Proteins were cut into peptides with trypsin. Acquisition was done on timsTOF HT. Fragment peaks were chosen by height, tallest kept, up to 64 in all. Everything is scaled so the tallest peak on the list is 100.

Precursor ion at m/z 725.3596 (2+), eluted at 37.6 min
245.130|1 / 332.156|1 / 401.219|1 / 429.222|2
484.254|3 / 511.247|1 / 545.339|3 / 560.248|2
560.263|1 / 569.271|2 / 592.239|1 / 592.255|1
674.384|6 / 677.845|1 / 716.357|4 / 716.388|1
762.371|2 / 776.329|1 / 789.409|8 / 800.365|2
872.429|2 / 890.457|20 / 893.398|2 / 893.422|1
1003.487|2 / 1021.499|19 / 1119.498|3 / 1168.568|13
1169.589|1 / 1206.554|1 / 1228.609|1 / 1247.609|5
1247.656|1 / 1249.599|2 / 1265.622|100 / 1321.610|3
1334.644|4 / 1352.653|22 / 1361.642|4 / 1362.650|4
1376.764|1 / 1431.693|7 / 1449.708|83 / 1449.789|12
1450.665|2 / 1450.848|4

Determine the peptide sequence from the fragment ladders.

The precursor, m/z 725.3596 with charge state 2+, has neutral mass 1448.705 Da.

y ions, from the C-terminus, starting at water plus a proton (19.018):
y? 545.339: +526.321 = a gap, not read here
y? 674.384: +129.045 = E
y? 789.409: +115.025 = D
y? 890.457: +101.048 = T
y? 1021.499: +131.042 = M
y? 1168.568: +147.069 = F
y? 1265.622: +97.054 = P
y? 1352.653: +87.031 = S
The whole peptide (MH+) lies 97.06 above the last y ion, matching P

Here is the b series, read from the N-terminus and starting from a proton (1.007):
b? 560.248: +559.241 = a gap, not read here
b? 776.329: +216.081 = a gap that could be D + T, or E + S

From these steps alone: PSPFMTDE[526.321].

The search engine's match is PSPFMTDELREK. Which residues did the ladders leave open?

526.321 = LREK (calculated 526.323)
Whole peptide: calculated 1448.697 Da, measured 1448.705.

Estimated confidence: 99%
Annotated peaks:
* 245.130 = int PF
* 511.247 = y(8) 2+
* 545.339 = y(4)
* 560.248 = b(5)
* 674.384 = y(5)
* 716.357 = p-H2O 2+
* 776.329 = b(7)
* 789.409 = y(6)
* 890.457 = y(7)
* 1003.487 = y(8)-H2O
* 1021.499 = y(8)
* 1168.568 = y(9)
* 1247.609 = y(10)-H2O
* 1265.622 = y(10)
* 1334.644 = y(11)-H2O
* 1352.653 = y(11)
* 1449.708 = p